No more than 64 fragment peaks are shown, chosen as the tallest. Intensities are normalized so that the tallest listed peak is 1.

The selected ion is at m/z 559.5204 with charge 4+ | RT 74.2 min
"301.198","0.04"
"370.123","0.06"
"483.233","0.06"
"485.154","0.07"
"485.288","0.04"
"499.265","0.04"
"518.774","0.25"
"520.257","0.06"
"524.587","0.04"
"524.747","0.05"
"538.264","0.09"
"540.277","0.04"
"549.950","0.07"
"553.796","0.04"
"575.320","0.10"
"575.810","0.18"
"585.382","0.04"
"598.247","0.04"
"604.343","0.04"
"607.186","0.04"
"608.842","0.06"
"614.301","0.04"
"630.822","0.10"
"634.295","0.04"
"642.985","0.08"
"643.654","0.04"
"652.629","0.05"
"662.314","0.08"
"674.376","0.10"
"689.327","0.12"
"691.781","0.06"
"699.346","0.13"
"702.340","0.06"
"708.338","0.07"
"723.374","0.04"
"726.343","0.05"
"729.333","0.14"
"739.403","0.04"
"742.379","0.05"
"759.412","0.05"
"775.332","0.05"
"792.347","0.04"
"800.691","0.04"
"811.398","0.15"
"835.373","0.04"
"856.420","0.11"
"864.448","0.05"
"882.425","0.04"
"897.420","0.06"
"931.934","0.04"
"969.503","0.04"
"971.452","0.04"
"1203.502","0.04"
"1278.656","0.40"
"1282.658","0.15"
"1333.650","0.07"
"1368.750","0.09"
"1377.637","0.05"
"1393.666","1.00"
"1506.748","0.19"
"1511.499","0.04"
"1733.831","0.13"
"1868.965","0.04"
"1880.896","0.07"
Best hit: LLEEEDLDELNIRDPEHR
Est. probability: 90%
Modifications: none; Share of listed intensity explained: 48%; Bonds covered: 7 of 17; Precursor neutral mass: 2234.052 Da; Residues the ladder does not order: L1-E5, N11-D14, P15-R18
Identified fragments: 499.265 internal-NIRD | 518.774 y(8) 2+ | 520.257 y(4)-H2O | 538.264 y(4) | 575.320 y(9) 2+ | 614.301 b(5) | 630.822 y(10)-H2O 2+ | 729.333 b(6) | 811.398 y(13) 2+ | 931.934 y(15)-NH3 2+ | 1278.656 y(10) | 1393.666 y(11) | 1506.748 y(12) | 1733.831 y(14)-NH3

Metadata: The sample was sourced from Homo sapiens. Recorded for this sample: material: esophageal biopsy. For digestion, trypsin was used. The instrument was timsTOF Pro 2.